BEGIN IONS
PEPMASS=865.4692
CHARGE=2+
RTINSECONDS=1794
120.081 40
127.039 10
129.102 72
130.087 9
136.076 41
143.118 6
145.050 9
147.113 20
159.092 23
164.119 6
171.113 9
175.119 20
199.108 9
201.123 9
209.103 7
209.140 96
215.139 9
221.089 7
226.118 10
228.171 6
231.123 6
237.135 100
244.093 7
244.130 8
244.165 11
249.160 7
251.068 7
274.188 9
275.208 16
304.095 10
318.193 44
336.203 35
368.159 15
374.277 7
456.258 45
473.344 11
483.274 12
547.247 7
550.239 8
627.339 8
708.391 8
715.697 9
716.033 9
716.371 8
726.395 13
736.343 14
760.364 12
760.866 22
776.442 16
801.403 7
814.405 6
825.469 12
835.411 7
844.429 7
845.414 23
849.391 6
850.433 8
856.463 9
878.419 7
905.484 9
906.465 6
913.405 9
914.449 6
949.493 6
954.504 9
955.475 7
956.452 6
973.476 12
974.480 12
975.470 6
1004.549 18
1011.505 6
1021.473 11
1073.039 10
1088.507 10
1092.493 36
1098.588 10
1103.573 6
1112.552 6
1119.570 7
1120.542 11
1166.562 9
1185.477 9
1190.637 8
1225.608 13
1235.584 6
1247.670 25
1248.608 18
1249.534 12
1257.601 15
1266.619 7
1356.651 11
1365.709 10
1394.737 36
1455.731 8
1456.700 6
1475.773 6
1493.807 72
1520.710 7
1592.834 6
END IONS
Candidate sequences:
#1 HVVFGSVVEGMDVVKK (confidence 99%)
Modifications: none
Molecular formula: C78H128N20O22S
Calculated monoisotopic mass: 1728.9233 Da
Mass error: +0.3 ppm
Matched intensity: 51%
Backbone bonds with an ion: 11 of 15
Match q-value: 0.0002
From protein: Peptidyl-prolyl cis-trans isomerase (PMEA_00013129, A0AAU9WX98)
Location: 126-141
Observed mass: 1728.924 Da
Residues whose order the peaks leave open: H1-V2, S6-V7, G10-D12
Marked peaks: 237.135 b2, 209.140 a2, 129.102 y1-H2O, 1493.807 y14, 318.193 b3-H2O, 120.081 F immonium, 1394.737 y13, 336.203 b3, 1247.670 y12, 147.113 y1, 1004.549 y9, 275.208 y2, 776.442 y7, 1257.601 b12, 726.395 b7, 483.274 b4, 825.469 b8, 1356.651 b13, 473.344 y4, 304.095 int GMD, 226.118 int GSV-H2O, 856.463 precursor-H2O(2+), 130.087 y1-NH3, 905.484 y8, 954.504 b9, 1455.731 b14, 708.391 b7-H2O, 1190.637 y11, 244.130 int GSV, 374.277 y3, 228.171 int VK

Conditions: Sample from Pocillopora acuta. Recorded for this sample: material: whole larvae (pool of 10); time: planula larva. For digestion, trypsin was used. Setup: Q Exactive HF, HCD.